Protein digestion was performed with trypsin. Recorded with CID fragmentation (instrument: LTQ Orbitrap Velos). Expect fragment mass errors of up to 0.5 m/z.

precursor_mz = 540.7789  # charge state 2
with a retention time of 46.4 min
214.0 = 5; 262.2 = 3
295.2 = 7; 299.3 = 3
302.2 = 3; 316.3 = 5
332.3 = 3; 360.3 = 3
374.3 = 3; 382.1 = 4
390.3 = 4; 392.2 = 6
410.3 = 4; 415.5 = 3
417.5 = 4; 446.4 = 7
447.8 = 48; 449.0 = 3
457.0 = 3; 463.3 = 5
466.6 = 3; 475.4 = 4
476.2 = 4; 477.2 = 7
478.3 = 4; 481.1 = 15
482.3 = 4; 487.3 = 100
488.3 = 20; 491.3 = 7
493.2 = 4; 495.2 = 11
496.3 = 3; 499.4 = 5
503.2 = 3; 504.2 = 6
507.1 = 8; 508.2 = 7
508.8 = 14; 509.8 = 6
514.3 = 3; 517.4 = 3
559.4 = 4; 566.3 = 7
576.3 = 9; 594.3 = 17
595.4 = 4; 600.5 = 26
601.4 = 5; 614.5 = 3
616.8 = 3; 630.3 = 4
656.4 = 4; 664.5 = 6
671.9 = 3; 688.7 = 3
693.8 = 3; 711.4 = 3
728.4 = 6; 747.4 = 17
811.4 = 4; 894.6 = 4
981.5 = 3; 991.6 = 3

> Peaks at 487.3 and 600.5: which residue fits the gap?
Between the peaks lies a gap of 113.2, matching leucine or isoleucine (L/I), for which the residue mass is 113.1.

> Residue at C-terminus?
It is arginine (R).

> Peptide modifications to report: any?
Yes, this peptide has oxidation on M4.

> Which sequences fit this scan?
VSFM[Oxidation]IPTNR [secure, 99%]

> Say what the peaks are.
390.3 -> y3; 447.8 -> y7^2; 481.1 -> b4; 482.3 -> b4 iso1; 487.3 -> y4; 488.3 -> y4 iso1; 566.3 -> a5; 576.3 -> b5-H2O; 594.3 -> b5; 595.4 -> b5 iso1; 600.5 -> y5; 601.4 -> y5 iso1; 747.4 -> y6; 894.6 -> y7; 981.5 -> y8